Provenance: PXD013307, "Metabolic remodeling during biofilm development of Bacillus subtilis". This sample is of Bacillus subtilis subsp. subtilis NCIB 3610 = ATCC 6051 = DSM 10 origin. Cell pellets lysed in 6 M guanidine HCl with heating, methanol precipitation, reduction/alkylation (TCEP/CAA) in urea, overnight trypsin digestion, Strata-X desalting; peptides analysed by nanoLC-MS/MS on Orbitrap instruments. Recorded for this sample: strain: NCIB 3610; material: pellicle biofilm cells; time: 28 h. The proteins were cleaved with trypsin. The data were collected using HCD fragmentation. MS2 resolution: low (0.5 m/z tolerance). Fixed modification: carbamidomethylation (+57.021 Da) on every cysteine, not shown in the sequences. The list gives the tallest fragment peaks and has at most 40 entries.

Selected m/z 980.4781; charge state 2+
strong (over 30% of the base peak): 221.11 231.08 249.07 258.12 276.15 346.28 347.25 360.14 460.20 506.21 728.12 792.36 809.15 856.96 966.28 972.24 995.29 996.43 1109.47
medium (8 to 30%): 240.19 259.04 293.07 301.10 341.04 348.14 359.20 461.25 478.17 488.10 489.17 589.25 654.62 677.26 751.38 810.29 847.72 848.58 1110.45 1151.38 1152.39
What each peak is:
ion	m/z
y3	347.25
y2-18	258.12
y4	460.20
p-17^2+	972.24
a2	221.11
y2	276.15
y13^2+ or y7-17	792.36
b2-18	231.08
y8	995.29
b3-18	360.14
b2	249.07
y9	1109.47
b5	506.21
y11^2+	728.12
y9 M+1	1110.45
a5	478.17
b5-18	488.10
y4 M+1	461.25
y10^2+	654.62
y5	589.25
b9	1151.38
b9 M+1	1152.39
Proposed peptide: FTEGAFK(+70.04)NWGYELAEK, 90%
Modifications: butyrylation on K7 | Chemical formula: C93H130N20O27 | Error: +0.1 ppm | Matched intensity: 66% | Taxon: Bacillus subtilis | Residues the ladder does not order: F1-T2, E3-A5, G10-Y11, E15-K16